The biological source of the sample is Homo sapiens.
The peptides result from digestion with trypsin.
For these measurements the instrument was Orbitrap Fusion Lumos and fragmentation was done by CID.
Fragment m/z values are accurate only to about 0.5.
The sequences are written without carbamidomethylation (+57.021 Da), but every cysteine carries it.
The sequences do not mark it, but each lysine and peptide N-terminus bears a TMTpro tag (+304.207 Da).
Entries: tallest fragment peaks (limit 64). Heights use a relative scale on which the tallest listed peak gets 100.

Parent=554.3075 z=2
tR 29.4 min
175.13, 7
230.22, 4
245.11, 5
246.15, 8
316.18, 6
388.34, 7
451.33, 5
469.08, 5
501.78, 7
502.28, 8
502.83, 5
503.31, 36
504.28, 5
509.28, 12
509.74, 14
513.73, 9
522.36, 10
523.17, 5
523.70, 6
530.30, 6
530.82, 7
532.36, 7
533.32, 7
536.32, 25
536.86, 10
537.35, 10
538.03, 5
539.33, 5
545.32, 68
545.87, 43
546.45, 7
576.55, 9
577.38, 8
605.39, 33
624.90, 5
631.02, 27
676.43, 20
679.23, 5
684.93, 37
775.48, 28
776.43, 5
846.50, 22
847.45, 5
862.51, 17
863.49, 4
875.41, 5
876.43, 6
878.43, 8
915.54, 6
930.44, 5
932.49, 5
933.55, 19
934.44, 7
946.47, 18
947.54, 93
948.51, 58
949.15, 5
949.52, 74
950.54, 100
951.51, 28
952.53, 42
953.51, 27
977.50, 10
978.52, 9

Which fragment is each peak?
175.13 y1, 503.31 y5, 605.39 b3, 676.43 b4, 775.48 b5, 846.50 b6, 933.55 b7, 245.11 y2-NH3, 316.18 y3-NH3, 915.54 b7-H2O, 545.32 prec-H2O 2+, 504.28 y5 isotope, 776.43 b5 isotope, 847.45 b6 isotope, 934.44 b7 isotope

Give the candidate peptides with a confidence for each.
GNEAVASR
Est. probability: 0.99
Other possibilities: n/a

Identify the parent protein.
Golgi membrane protein 1 (GOLM1, Q8NBJ4), residues 181 to 188.

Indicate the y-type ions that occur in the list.
y1 and y5.

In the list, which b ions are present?
b3, b4, b5, b6 and b7.